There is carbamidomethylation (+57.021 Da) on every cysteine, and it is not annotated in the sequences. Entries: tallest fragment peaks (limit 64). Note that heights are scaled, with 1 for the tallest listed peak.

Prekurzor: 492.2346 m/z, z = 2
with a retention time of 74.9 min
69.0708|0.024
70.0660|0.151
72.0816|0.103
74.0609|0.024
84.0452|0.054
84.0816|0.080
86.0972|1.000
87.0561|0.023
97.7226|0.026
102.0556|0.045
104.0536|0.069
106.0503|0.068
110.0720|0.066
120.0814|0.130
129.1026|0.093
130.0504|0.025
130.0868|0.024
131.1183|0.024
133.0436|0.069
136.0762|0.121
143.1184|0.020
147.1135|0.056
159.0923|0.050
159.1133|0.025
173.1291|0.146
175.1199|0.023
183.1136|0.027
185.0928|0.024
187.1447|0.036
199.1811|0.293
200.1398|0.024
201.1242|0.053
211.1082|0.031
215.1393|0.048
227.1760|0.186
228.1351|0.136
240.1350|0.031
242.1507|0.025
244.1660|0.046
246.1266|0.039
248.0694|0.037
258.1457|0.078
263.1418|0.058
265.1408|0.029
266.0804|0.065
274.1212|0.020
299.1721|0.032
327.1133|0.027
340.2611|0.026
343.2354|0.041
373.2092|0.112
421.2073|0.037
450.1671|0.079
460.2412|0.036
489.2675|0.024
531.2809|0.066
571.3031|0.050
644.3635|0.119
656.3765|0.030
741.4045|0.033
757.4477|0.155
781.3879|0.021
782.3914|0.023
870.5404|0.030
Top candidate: ISGIYPSCS (prob. 65%) or something unlisted (prob. 35%)
Observed mass: 982.455 Da
Annotation:
106.0503  y1
266.0804  y2
450.1671  y4
201.1242  b2
258.1457  b3
248.0694  y2-H2O
183.1136  b2-H2O
240.1350  b3-H2O
173.1291  a2
421.2073  internal-SGIY
70.0660  immonium P
86.0972  immonium L/I
133.0436  immonium C(cam)
136.0762  immonium Y

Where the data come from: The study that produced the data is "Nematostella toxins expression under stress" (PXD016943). Sample origin: Nematostella vectensis. Experimental condition: material: whole polyps (3 females pooled); strain: North Carolina population; treatment: control (20 °C, normal conditions). The peptides result from digestion with trypsin. Fragmentation: HCD; instrument: Q Exactive.